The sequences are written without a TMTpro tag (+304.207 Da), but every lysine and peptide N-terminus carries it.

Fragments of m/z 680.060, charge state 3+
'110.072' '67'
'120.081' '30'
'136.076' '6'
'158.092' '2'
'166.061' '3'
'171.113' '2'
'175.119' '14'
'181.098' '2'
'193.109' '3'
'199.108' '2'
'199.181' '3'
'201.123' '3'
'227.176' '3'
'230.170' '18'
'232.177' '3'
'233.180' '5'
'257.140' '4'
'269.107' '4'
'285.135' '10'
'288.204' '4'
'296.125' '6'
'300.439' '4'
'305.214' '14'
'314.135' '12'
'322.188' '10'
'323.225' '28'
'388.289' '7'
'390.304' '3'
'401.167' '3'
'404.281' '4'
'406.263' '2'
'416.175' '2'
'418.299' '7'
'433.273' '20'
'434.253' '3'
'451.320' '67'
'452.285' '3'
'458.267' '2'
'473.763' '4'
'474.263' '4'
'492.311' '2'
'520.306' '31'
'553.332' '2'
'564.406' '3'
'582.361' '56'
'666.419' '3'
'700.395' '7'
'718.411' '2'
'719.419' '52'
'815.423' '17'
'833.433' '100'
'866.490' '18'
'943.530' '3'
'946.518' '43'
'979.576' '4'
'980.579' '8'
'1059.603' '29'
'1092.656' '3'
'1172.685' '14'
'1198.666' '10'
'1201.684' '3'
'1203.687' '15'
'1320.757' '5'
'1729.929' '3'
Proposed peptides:
1. QSPTDILLFHMK	0.99
Formula: C81[13C]14H154N18[15N]4O24S | Calculated mass: 2037.1578 Da | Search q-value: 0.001 | Source protein: Collagen alpha-2(VI) chain (COL6A2, P12110) | Protein positions: 60-71 | Organism: Homo sapiens | Observed mass: 2037.158 Da | Peptide ends: one end was not made by the enzyme | Order not shown by the fragments: P3-T4
Marked peaks: y1 (451.320), y2 (582.361), y3 (719.419), y4 (866.490), y5 (979.576), y6 (1092.656), y8 (1320.757), b1 (433.273), b2 (520.306), b4 (718.411), b5 (833.433), b6 (946.518), b7 (1059.603), b8 (1172.685), b4-H2O (700.395), b5-H2O (815.423), a2 (492.311), internal PT-CO (171.113), internal PT-H2O (181.098), internal PT (199.108), internal IL-CO (199.181), internal IL (227.176), internal FH-CO (257.140), internal HM (269.107), internal FH (285.135), internal PTD-H2O (296.125), internal PTD (314.135), internal SPTD (401.167), internal FHM (416.175), Imm-H (110.072), Imm-F (120.081), cleaved tag (305.214)

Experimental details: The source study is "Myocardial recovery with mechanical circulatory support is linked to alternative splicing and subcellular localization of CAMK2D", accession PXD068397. Source organism: Homo sapiens. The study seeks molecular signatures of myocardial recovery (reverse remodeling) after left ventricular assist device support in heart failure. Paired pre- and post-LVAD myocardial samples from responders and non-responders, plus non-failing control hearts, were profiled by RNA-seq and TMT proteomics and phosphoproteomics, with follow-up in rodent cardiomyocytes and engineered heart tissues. The protease here was trypsin. The mass spectrometer was Q Exactive HF-X. The peak lists were processed by MaxQuant, which moves fragments of known charge to their 1+ m/z.